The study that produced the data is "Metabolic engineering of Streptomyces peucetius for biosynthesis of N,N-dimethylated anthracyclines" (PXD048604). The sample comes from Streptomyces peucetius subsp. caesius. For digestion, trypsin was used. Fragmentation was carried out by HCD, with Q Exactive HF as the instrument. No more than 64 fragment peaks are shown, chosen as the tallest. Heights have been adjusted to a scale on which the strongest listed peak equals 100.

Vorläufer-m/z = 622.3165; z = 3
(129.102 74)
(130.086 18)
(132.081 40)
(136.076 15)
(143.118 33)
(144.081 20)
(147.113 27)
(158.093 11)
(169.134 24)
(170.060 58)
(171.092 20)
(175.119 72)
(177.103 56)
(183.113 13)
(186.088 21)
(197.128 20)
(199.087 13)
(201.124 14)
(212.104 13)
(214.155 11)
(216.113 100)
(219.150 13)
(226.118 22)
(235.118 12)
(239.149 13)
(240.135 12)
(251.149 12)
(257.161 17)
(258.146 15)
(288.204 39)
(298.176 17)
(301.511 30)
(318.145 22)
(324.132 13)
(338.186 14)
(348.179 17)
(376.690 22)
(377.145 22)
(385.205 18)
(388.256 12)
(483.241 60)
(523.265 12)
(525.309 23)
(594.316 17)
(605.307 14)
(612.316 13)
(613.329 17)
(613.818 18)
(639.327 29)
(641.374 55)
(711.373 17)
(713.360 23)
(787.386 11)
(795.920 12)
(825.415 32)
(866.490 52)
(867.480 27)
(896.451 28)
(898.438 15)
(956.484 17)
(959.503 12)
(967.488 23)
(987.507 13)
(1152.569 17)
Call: (+57.02)-WPVTATGQAANADHLQK
Posterior probability: 65%
Competing matches: none found
Identified fragments:
129.10,y1-18
130.09,y1-17
147.11,y1
216.11,a1
257.16,y2-18
258.15,y2-17
298.18,int(PVT)
388.26,y3
523.27,b4-18
525.31,y4
612.32,b5
711.37,y6
713.36,b6
825.42,y7
896.45,y8
898.44,b8
967.49,y9
1152.57,y11